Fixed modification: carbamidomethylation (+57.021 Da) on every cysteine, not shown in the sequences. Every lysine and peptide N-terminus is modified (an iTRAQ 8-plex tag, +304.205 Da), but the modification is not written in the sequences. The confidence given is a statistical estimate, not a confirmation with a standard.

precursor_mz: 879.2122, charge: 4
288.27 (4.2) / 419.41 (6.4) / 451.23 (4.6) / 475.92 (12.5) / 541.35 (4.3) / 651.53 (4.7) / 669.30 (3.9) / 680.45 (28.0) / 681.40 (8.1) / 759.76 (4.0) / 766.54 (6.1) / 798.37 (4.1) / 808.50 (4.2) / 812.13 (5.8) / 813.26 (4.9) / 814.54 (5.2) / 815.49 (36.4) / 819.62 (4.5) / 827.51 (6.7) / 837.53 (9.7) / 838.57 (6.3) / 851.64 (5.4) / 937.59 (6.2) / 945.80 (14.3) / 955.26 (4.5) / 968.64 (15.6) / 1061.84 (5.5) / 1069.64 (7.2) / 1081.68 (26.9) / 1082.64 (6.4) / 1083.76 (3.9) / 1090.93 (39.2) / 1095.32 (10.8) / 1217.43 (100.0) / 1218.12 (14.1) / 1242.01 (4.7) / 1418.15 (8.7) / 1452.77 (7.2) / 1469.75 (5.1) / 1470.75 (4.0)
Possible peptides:
- SNYVSLLPDVYDW(diox)PESSLKPPQIPE - 30%
Assignments:
y6 680.45
y15²⁺ 1061.84
y18²⁺ 1217.43
b3 669.30
b6 968.64
b7 1081.68
b19²⁺ 1418.15
b3-H2O 651.53
b5-H2O 837.53
y6 isotope 681.40
b7 isotope 1082.64

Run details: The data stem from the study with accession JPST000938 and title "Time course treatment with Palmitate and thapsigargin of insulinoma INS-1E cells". The biological material was derived from Rattus rattus. Cleaved with trypsin. Spectra were recorded on LTQ Orbitrap Velos using CID fragmentation. Expect fragment mass errors of up to 0.5 m/z.